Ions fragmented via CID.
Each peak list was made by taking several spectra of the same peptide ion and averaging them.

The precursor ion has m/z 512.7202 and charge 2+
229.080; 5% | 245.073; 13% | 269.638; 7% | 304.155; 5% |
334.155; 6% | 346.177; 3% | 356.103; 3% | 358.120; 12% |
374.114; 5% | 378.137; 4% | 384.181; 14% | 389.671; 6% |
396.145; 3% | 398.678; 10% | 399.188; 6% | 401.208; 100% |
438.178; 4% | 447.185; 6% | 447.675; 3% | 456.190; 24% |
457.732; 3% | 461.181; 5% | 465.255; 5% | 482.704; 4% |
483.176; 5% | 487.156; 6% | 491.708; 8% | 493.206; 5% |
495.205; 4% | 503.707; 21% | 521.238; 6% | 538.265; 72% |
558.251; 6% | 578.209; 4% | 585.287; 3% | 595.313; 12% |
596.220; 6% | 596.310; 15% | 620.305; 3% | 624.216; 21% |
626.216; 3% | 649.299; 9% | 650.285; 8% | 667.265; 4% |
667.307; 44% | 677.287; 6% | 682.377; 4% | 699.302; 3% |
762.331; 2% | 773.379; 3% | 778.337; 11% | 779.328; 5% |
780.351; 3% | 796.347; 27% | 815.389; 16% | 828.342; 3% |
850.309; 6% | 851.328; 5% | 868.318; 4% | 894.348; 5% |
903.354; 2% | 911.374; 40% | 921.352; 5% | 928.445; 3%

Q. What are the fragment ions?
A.
304.155 → y2+ +ER
401.208 → y3+ +P
538.265 → y4+ +H
269.638 → y4++
667.307 → y5+ +E
334.155 → y5++
796.347 → y6+ +E
398.678 → y6++
911.374 → y7+ +D
456.190 → y7++
229.080 → b2+ +(ac)-AD
358.120 → b3+ +E
487.156 → b4+ +E
624.216 → b5+ +H
850.309 → b7+ +PE
384.181 → y3-NH3+
521.238 → y4-NH3+
649.299 → y5-H2O+
650.285 → y5-NH3+
778.337 → y6-H2O+
779.328 → y6-NH3+
389.671 → y6-H2O++
894.348 → y7-NH3+
447.185 → y7-H2O++
447.675 → y7-NH3++
596.220 → a5+
503.707 → p-H2O++
245.073 → internal-DE
356.103 → internal-DEE-H2O
374.114 → internal-DEE
378.137 → internal-EEH-H2O
396.145 → internal-EEH

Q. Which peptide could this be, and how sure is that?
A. (ac)-ADEEHPER
Chance of being right: 0.99

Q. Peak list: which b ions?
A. b2, b3, b4, b5 and b7.

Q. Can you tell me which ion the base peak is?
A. You are looking at y3+ at m/z 401.208, which corresponds to the last 3 residues (PER), charge 1+.

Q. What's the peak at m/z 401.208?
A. Assignment for m/z 401.208: y3+, i.e. the last 3 residues (PER), charge 1+.

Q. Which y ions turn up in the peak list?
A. y2, y3, y4, y5, y6 and y7.